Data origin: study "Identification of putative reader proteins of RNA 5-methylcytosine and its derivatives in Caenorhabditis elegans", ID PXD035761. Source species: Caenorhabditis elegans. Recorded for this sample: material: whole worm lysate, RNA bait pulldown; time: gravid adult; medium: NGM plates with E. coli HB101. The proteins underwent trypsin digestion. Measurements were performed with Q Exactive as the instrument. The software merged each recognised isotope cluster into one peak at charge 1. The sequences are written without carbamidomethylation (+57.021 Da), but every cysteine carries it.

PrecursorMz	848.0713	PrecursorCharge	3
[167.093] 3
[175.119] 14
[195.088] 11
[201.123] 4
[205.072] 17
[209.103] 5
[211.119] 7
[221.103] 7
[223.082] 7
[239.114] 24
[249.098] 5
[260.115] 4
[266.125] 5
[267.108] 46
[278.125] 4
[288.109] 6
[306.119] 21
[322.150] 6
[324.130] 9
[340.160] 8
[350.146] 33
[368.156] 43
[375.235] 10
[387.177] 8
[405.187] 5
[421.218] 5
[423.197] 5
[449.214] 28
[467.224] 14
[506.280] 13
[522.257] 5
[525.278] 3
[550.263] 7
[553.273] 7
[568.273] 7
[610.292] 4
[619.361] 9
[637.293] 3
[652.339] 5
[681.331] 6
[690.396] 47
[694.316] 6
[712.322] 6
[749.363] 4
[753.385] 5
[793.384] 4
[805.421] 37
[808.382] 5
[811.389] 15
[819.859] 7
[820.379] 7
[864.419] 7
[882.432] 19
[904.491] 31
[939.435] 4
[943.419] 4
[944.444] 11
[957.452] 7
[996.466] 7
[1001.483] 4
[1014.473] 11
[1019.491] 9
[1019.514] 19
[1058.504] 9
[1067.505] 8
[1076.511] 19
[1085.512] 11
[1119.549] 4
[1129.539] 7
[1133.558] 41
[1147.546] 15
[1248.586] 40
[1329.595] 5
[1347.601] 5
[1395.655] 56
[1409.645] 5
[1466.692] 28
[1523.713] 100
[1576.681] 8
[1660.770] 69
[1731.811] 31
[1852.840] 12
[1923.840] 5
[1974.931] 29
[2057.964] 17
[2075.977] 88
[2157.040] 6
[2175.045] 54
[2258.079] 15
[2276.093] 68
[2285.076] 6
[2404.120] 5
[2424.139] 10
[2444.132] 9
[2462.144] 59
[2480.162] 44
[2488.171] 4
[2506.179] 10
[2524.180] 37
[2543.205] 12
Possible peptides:
1) [Formyl]-THTVTSGVAHGAFDNDVDALMSLR, good, 85%
Calculated monoisotopic mass: 2541.1918 Da | Precursor mass error: +0.1 ppm | Share of listed intensity explained: 68% | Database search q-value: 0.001
Fragment annotation:
167.093 → internal HG-CO
175.119 → y1
195.088 → internal HG
201.123 → internal TV
209.103 → internal AH
239.114 → a2
249.098 → b2-H2O
266.125 → internal AHG
267.108 → b2
340.160 → a3
350.146 → b3-H2O
368.156 → b3
375.235 → y3
449.214 → b4-H2O
467.224 → b4
506.280 → y4
550.263 → b5-H2O
568.273 → b5
619.361 → y5
637.293 → b6-H2O
690.396 → y6
694.316 → b7-H2O
712.322 → b7
793.384 → b8-H2O
805.421 → y7
811.389 → b8
819.859 → b16 2+
864.419 → b9-H2O
882.432 → b9
904.491 → y8
944.444 → y18 2+
1001.483 → b10-H2O
1019.491 → b10
1019.514 → y9
1058.504 → b11-H2O
1076.511 → b11
1119.549 → a12
1129.539 → b12-H2O
1133.558 → y10
1147.546 → b12
1248.586 → y11
1395.655 → y12
1409.645 → b14
1466.692 → y13
1660.770 → y15
1731.811 → y16
1923.840 → b19
1974.931 → y19
2057.964 → y20-H2O
2075.977 → y20
2157.040 → y21-H2O
2175.045 → y21
2258.079 → y22-H2O
2276.093 → y22